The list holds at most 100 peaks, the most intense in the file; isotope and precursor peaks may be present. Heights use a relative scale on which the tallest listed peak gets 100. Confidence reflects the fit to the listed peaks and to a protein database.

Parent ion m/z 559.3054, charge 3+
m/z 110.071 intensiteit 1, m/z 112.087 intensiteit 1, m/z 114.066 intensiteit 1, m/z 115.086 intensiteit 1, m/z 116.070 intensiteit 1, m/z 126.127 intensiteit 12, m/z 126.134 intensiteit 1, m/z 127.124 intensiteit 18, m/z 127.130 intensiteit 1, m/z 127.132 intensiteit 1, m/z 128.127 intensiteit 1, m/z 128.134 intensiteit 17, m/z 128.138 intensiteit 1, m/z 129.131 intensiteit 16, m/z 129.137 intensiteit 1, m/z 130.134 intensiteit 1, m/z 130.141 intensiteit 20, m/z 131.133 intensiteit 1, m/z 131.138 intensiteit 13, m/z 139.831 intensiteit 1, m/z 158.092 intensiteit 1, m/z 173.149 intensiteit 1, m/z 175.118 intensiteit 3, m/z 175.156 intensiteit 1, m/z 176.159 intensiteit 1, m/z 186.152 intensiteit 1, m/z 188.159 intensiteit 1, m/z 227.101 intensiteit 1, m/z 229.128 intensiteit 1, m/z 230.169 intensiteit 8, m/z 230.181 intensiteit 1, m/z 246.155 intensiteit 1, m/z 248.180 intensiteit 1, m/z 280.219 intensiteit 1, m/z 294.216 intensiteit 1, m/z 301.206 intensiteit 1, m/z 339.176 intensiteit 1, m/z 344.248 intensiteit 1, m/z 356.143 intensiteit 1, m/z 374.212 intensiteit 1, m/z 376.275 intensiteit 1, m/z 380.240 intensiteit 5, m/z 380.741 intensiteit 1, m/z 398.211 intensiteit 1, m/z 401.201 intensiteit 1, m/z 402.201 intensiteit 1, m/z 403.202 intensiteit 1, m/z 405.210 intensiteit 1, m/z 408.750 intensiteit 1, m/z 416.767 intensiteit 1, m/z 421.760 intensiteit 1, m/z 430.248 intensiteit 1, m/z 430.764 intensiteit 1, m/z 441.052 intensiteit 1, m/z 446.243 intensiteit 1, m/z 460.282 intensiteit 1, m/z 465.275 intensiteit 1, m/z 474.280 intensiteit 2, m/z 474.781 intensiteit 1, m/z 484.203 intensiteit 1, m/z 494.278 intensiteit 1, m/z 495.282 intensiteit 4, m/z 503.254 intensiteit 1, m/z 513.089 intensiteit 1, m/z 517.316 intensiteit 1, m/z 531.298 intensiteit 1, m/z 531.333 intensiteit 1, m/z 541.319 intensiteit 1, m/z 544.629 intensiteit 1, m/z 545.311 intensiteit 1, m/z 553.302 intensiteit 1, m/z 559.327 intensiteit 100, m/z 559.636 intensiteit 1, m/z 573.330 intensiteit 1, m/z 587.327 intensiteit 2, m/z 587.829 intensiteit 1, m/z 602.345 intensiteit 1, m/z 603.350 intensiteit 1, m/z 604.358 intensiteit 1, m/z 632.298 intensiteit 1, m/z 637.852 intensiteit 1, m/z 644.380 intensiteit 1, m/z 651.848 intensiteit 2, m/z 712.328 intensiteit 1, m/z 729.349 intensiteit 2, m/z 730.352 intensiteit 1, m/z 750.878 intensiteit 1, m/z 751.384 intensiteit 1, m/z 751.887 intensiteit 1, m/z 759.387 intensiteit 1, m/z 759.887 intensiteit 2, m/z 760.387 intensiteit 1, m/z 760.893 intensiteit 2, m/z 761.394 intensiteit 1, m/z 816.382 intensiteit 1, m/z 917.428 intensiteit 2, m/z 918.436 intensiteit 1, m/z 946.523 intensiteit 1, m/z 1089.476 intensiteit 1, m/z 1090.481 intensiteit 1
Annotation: 112.087 immonium R-17, 126.127 reporter, 126.134 reporter, 127.124 reporter, 127.130 reporter, 127.132 reporter, 128.127 reporter, 128.134 reporter, 128.138 reporter, 129.131 reporter, 129.137 reporter, 130.134 reporter, 130.141 reporter, 131.133 reporter, 131.138 reporter, 158.092 y1-17, 175.118 y1, 229.128 y2-17, 230.169 cleaved tag, 246.155 y2, 294.216 b1^2+, 356.143 PEE internal, 374.212 y3, 380.240 b3^2+, 380.741 b3^2+ isotope, 421.760 b4-18^2+, 430.764 b4^2+, 465.275 b5-18^2+, 474.280 b5^2+, 474.781 b5^2+ isotope, 484.203 PEEQ internal, 503.254 y4, 553.302 parent-18^3+, 587.327 b7^2+, 587.829 b7^2+ isotope, 632.298 y5, 651.848 b8^2+, 712.328 y6-17, 729.349 y6, 730.352 y6 isotope, 816.382 y7, 917.428 y8, 918.436 y8 isotope, 1089.476 y10, 1090.481 y10 isotope
Best match: [+229.1629]-K[+229.1629]GDTSPEEQAR
Certainty: 99%
Could also be: none
Formula: C64[13C]8H120N18[15N]2O25
Calculated mass: 1674.8943 Da
Mass error: +0.1 ppm
Backbone bonds with an ion: 9 of 10
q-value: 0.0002
Precursor neutral mass: 1674.894 Da
Stretches of unproven order: G2-D3

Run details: Sampled organism(s): Chlamydomonas reinhardtii. Recorded for this sample: method: TMT 6-plex, Q Exactive Plus. Protease used: trypsin. Fragmentation | HCD.